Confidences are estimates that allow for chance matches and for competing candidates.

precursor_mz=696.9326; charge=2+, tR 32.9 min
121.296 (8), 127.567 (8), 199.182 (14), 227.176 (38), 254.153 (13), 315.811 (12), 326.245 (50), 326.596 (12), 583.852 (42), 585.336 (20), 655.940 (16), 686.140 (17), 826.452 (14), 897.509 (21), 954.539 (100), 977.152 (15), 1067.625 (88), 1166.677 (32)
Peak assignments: 954.539 y9 | 1067.625 y10 | 326.245 b3 | 583.852 y11^2+ | 227.176 b2 | 897.509 y8 | 585.336 y5 | 199.182 a2
Proposed peptide: ILVLGAQLSTIHK
Reliability: 0.90
Modified residues: none; Intensity explained: 71%; Bond coverage: 5 of 12; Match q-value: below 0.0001; Residues whose order the peaks leave open: A6-L8, S9-K13

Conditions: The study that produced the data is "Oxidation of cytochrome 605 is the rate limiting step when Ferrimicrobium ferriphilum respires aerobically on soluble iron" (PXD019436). Source species: Ferrimicrobium acidiphilum DSM 19497. Experimental condition: strain: DSM 19497; material: cells. Enzymatic digestion was performed using trypsin. Recorded with HCD fragmentation (instrument: Orbitrap Fusion).